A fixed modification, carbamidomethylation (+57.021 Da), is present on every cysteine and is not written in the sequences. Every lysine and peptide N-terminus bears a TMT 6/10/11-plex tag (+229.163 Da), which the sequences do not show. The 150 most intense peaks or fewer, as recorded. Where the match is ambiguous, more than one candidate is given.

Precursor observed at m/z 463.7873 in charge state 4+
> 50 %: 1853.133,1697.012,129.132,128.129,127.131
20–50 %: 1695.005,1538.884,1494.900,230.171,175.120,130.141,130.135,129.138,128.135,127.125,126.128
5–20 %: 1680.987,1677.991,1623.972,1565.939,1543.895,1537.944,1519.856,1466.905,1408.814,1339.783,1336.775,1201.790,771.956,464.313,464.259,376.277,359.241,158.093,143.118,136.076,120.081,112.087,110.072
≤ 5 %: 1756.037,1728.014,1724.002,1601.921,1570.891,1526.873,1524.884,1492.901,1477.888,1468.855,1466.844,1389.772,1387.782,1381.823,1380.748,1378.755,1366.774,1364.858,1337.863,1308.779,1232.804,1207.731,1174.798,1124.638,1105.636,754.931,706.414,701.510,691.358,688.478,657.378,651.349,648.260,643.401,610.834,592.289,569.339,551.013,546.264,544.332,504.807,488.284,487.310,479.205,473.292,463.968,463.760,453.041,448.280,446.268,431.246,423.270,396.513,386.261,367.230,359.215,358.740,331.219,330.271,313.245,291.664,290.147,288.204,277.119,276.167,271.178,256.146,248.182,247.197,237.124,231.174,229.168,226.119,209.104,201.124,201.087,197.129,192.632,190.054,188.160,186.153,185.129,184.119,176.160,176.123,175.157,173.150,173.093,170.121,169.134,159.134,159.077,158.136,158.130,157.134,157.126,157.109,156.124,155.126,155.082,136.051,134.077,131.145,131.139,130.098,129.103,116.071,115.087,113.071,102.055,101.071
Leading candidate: EKQKYEALR [very likely, 90%]
Calculated mass: 1851.1187 Da
Share of listed intensity explained: 48%
Cleavages seen: 8 of 8
Source protein: Spliceosome-associated protein CWC27 homolog (CWC27, Q6UX04)
Residues: 363-371
Protein's organism: Homo sapiens
Measured neutral mass: 1851.120 Da
Peak annotations: y1+ +R = 175.12 | y2+ +L = 288.20 | y3+ +A = 359.24 | y4+ +E = 488.28 | y5+ +Y = 651.35 | y6++ +K = 504.81 | b1+ +E = 359.22 | b2++ +K = 358.74 | b4+ +QK = 1201.79 | b5+ +Y = 1364.86 | y1-H2O+ = 157.11 | y1-NH3+ = 158.09 | y2-NH3+ = 271.18 | a1+ = 331.22 | a2+ = 688.48 | imm Q = 101.07 | imm E = 102.06 | imm R-NH3 = 112.09 | imm Y = 136.08 | whole tag = 230.17 | reporter ion = 126.13 | reporter ion = 127.13 | reporter ion = 127.13 | reporter ion = 128.13 | reporter ion = 128.14 | reporter ion = 129.13 | reporter ion = 129.14 | reporter ion = 130.14 | reporter ion = 130.14 | reporter ion = 131.14 | reporter ion = 131.15 | y1+ M+1 = 176.12 | whole tag M+1 = 231.17

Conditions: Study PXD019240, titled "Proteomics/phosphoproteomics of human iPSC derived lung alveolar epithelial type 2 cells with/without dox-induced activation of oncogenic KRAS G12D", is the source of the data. In terms of species, the sample is from Homo sapiens. Sample conditions: strain: iPSC line with NKX2-1 GFP and SFTPC tdTomato reporters; material: iPSC-derived alveolar epithelial type 2 cells; genotype: doxycycline-inducible KRAS G12D in AAVS1; extract: whole proteome; tmt mix: doxycycline vs vehicle. The proteins had been digested by trypsin. Data were collected on Q Exactive HF-X. Note that fragments of known charge are reported as if singly charged.